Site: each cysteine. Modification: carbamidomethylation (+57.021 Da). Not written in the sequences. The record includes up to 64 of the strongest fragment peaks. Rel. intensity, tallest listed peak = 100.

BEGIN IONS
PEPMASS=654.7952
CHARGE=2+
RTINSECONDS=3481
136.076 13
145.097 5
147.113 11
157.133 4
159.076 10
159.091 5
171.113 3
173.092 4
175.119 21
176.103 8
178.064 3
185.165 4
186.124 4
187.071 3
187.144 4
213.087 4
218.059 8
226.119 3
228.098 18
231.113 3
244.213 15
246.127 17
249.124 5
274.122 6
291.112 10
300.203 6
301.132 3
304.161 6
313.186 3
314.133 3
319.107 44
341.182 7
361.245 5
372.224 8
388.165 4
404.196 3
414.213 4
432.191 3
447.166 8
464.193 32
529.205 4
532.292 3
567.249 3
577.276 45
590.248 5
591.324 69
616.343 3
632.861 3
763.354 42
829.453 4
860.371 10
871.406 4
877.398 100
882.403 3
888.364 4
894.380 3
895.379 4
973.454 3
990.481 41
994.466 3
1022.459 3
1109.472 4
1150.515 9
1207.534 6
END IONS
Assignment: TGCINWICER
P(correct): 0.99
Theoretical neutral mass: 1307.5751 Da | Error: +0.6 ppm | Intensity explained: 63% | Cleavages seen: 9 of 9 | Neutral mass: 1307.576 Da
Explained peaks:
y1	175.119
y2	304.161
y3	464.193
y4	577.276
y5	763.354
y6	877.398
y7	990.481
y8	1150.515
y9	1207.534
b2	159.076
b3	319.107
b4	432.191
y3-NH3	447.166
y6-NH3	860.371
y7-NH3	973.454
y8-NH3++	567.249
b5-NH3	529.205
a3	291.112
a4	404.196
GC internal	218.059
CI-CO internal	246.127
CI internal	274.122
CIN internal	388.165
INW internal	414.213
Imm-W	159.091

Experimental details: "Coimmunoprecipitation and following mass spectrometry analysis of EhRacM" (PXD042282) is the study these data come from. Material from Entamoeba histolytica HM-1:IMSS was analysed. The sample: strain: HM-1:IMSS; material: trophozoites; genotype: HA-EhRacM overexpression; treatment: DSP crosslinking; medium: BIS medium; extract: anti-HA co-immunoprecipitation eluate. The peptides come from proteins digested with trypsin. Spectra were acquired on Orbitrap Fusion Lumos.